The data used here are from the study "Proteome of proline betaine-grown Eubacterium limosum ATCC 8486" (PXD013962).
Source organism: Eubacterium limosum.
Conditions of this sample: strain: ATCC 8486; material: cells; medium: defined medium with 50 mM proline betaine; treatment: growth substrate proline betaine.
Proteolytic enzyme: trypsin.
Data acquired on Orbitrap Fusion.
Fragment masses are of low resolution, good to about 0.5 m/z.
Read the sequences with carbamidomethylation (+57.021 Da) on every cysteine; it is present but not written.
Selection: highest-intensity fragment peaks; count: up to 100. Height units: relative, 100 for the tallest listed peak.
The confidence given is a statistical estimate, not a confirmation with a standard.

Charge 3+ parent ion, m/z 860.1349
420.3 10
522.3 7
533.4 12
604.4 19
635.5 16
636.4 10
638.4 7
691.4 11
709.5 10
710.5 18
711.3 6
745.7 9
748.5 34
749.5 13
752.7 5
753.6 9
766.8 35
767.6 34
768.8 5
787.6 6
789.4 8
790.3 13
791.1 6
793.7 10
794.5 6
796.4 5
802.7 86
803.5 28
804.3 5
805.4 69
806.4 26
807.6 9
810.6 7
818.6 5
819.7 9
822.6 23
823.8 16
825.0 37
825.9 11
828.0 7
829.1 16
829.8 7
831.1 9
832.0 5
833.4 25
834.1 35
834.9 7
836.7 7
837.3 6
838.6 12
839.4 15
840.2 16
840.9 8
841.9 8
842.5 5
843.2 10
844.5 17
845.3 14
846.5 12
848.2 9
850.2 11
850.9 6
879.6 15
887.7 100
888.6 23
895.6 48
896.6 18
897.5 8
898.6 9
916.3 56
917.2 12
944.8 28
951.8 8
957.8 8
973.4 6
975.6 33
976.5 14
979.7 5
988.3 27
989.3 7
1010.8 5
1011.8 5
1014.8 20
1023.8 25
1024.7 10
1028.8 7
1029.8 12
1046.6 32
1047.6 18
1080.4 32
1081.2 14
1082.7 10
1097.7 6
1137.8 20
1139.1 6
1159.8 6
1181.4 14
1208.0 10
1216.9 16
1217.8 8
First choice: GLTHILMEKPDALIALGGGSAIDSAK, almost certain
Modifications: none
Chemical formula: C113H192N30O36S
Matched intensity: 53%
Bond coverage: 15 of 25
Measured neutral mass: 2577.383 Da
Peaks accounted for:
* 420.3 = y4+
* 533.4 = y5+
* 604.4 = y6+
* 691.4 = y7+
* 748.5 = y8+
* 805.4 = y9+
* 975.6 = y11+
* 1046.6 = y12+
* 1159.8 = y13+
* 842.5 = y18++
* 522.3 = b5+
* 635.5 = b6+
* 895.6 = b8+
* 710.5 = b13++
* 802.7 = b15++
* 887.7 = b17++
* 916.3 = b18++
* 944.8 = b19++
* 988.3 = b20++
* 1080.4 = b22++
* 1137.8 = b23++
* 1181.4 = b24++
* 1216.9 = b25++
* 787.6 = y9-H2O+
* 844.5 = y10-H2O+
* 793.7 = b15-H2O++
* 850.2 = b16-H2O++
* 1023.8 = b21++ or b9+
* 749.5 = y8+ isotope
* 806.4 = y9+ isotope
* 896.6 = b8+ isotope
* 976.5 = y11+ isotope
* 1047.6 = y12+ isotope